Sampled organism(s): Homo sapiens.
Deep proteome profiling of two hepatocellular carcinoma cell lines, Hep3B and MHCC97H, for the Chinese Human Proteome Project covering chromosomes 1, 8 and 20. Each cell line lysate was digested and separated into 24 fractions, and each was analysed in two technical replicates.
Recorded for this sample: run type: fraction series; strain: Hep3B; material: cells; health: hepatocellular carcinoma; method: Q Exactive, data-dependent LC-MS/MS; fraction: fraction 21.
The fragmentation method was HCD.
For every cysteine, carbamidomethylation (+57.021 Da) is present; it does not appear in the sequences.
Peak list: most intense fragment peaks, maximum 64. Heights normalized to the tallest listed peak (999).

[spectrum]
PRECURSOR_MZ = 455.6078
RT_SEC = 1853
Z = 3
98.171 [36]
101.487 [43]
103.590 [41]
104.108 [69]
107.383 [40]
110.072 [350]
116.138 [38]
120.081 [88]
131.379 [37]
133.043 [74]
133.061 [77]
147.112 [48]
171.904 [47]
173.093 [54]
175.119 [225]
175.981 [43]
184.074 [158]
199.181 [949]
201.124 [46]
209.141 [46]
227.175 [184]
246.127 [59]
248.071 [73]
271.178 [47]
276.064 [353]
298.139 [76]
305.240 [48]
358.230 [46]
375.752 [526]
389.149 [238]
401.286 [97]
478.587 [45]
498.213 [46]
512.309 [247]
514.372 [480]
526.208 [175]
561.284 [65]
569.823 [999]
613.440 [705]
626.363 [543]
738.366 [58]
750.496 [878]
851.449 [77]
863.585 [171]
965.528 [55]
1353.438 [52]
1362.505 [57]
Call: LLDCIHVLLIR [99%]
Molecular formula: C62H109N17O15S; Order not fixed by the main ion series: none
Ion assignments:
Imm-H 110.072
Imm-C(cam) 133.043
y1 175.119
a2 199.181
b2 227.175
DC-CO internal 248.071
y2-NH3 271.178
DC internal 276.064
y6(2+) 375.752
LDC internal 389.149
y3 401.286
y8(2+) 512.309
y4 514.372
DCIH internal 526.208
y9(2+) 569.823
y5 613.440
y10(2+) 626.363
y6 750.496
b7 851.449
y7 863.585